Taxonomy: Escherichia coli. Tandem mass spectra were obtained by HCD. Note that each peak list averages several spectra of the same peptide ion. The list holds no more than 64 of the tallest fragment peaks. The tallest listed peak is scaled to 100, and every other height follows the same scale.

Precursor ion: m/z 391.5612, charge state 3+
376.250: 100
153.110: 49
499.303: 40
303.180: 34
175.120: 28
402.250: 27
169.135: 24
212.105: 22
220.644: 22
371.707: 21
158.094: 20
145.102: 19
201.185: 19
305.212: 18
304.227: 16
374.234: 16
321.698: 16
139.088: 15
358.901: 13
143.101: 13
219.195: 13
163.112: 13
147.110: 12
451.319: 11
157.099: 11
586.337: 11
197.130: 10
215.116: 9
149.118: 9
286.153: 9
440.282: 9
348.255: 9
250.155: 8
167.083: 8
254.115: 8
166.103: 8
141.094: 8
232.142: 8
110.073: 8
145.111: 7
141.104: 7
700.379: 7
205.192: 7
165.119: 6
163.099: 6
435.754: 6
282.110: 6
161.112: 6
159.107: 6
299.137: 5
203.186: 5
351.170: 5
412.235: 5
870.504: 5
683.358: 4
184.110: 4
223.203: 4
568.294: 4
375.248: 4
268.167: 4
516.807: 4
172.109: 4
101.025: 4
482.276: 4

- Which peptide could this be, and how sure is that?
  (+304.21)-APNSPVAGR [almost certain]

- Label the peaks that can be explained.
  y1-NH3 158.094, y1 175.120, y2-NH3 215.116, y2 232.142, y5^2 250.155, int(PVA) 268.167, y3-NH3 286.153, int(PNS) 299.137, y3 303.180, cleaved tag 305.212, a1 348.255, b1 376.250, y4 402.250, y5-NH3 482.276, y5 499.303, y6 586.337, y7-NH3 683.358, y7 700.379, b6 870.504

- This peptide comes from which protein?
  Phosphate acetyltransferase (pta, P0A9M8), residues 640 to 648.

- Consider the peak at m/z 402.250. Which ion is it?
  The peak at m/z 402.250 is the ion y4, which here means the last 4 residues (VAGR), charge 1+.

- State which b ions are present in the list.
  b1 and b6.